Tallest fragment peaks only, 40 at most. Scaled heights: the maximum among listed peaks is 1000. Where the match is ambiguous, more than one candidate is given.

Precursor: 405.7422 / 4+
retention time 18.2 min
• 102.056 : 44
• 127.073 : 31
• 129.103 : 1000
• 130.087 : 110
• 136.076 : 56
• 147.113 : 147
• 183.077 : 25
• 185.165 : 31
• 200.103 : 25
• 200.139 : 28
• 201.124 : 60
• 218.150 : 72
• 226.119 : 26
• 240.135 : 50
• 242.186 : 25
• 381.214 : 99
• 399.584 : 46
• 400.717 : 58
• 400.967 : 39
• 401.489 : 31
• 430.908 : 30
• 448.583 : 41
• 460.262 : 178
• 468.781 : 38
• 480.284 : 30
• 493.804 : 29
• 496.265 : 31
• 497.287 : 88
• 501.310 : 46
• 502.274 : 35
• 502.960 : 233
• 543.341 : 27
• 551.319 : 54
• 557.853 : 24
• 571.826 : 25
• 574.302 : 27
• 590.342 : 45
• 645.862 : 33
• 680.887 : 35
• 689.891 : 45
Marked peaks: 147.113: y1 +K; 218.150: y2 +A; 381.214: y3 +Y; 480.284: y4 +V; 551.319: y5 +A; 468.781: y8²⁺ +KEK; 590.342: y10²⁺ +KD; 689.891: y12²⁺ +AQ; 460.262: y12³⁺; 502.960: y13³⁺ +K; 242.186: b2 +IK; 129.103: y1-H2O; 130.087: y1-NH3; 200.139: y2-H2O; 201.124: y2-NH3; 645.862: y11-NH3²⁺; 680.887: y12-H2O²⁺; 401.489: precursor-NH3⁴⁺; 200.103: int AQ; 102.056: E immonium; 136.076: Y immonium
Putative IDs:
1) IKAQKDKEKAVYAK: almost certain, 99%
Modifications: none
Formula: C73H126N20O21
Precursor error: -0.6 ppm
Share of listed intensity explained: 77%
Backbone bonds with an ion: 9 of 13
Protein match: Peptidyl-prolyl cis-trans isomerase D (PPID, Q08752)
Species: Homo sapiens
Precursor neutral mass: 1618.940 Da
Order not fixed by the main ion series: A3-Q4, K5-D6, K7-K9

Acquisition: The sample was taken from Homo sapiens. Conditions of this sample: strain: K562; material: cytoplasmic fraction; extract: total protein; method: nanoLC-MS/MS Q Exactive Plus, data-dependent. Protease for the digest: trypsin. The method of fragmentation was HCD.